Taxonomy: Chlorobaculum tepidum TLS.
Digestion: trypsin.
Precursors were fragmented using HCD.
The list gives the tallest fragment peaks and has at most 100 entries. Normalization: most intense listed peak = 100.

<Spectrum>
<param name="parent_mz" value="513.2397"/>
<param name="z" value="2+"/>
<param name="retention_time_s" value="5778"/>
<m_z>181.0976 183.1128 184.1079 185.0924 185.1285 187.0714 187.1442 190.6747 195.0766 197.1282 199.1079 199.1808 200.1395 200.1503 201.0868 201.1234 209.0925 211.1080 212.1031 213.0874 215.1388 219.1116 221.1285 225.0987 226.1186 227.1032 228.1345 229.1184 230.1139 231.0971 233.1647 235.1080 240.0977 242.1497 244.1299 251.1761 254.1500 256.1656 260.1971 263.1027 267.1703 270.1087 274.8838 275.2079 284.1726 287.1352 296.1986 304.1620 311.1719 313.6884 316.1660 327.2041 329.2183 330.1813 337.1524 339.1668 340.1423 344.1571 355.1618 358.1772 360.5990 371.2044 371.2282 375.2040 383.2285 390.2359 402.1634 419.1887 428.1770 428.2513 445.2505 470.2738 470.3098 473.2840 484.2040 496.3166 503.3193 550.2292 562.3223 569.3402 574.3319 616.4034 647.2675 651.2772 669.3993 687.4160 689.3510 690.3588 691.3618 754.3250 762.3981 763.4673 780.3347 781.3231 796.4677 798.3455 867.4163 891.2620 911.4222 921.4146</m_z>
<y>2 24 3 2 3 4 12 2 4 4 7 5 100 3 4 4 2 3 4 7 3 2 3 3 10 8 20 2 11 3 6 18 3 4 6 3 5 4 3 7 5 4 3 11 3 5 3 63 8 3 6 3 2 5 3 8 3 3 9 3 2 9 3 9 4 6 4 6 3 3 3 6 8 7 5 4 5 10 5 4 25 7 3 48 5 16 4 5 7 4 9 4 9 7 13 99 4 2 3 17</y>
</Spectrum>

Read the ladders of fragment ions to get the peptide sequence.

The precursor at m/z 513.2397, charge 2+, has a neutral mass of 1024.465 Da.

y ladder from the C-terminus, baseline water + proton = 19.018:
y2 304.1620: +285.1442 = a mass that would fit E + R, or V + W
y3 419.1887: +115.0267 = D
y4 550.2292: +131.0405 = M
y5 651.2772: +101.0480 = T
y6 798.3455: +147.0683 = F
y7 911.4222: +113.0767 = L/I
Final y -> MH+: 114.05 = N

Beginning at a proton (1.007), read the b ions from the N-terminus:
b2 228.1345: +227.1272 = a mass that would fit A + R, or L/I + N, or Q + V
b3 375.2040: +147.0695 = F

From these steps alone: NLFTMD<gap 285.1442>. Any L could be I.

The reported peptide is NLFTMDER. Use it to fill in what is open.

ER accounts for the 285.1442 gap (calc. 285.144).
Peptide mass: 1024.465 Da (calculated).

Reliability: firm
Interpreted peaks:
ion	m/z
a2	200.1395
b2-NH3	211.1080
b2	228.1345
y2-NH3	287.1352
y2	304.1620
b3-NH3	358.1772
b3	375.2040
y3-NH3	402.1634
y3	419.1887
y4	550.2292
y5	651.2772
y6-H2O	780.3347
y6-NH3	781.3231
y6	798.3455
y7	911.4222